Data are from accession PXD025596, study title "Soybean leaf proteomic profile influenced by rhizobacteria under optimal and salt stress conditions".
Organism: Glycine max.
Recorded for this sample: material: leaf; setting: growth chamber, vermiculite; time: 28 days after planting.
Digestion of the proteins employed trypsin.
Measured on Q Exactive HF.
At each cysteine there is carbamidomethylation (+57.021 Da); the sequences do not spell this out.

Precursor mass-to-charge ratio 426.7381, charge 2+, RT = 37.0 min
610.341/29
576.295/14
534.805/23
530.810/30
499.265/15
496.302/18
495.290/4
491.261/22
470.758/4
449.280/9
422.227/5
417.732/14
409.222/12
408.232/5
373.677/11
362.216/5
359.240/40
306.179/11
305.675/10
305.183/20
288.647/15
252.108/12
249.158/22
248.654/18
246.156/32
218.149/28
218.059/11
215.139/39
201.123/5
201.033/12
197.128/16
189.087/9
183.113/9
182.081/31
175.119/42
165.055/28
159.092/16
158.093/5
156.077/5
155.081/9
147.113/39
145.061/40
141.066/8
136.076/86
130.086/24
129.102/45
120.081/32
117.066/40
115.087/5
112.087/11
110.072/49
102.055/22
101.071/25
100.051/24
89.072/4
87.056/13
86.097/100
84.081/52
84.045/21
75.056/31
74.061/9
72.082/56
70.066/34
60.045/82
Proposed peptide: ELNHLAR (prob. 99%)
Modifications: none | Theoretical neutral mass: 851.4613 Da | Precursor mass error: +0.3 ppm | Bonds covered: 6 of 6 | Organism: Glycine max | Measured neutral mass: 851.462 Da
Assignments: 175.119 is y(1) | 246.156 is y(2) | 359.240 is y(3) | 496.302 is y(4) | 248.654 is y(4)^2+ | 610.341 is y(5) | 305.675 is y(5)^2+ | 362.216 is y(6)^2+ | 158.093 is y(1)-NH3 | 102.055 is a(1) | 215.139 is a(2) | 417.732 is precursor-H2O^2+ | 84.045 is imm(E-H2O) | 86.097 is imm(L/I) | 87.056 is imm(N) | 110.072 is imm(H) | 112.087 is imm(R-NH3)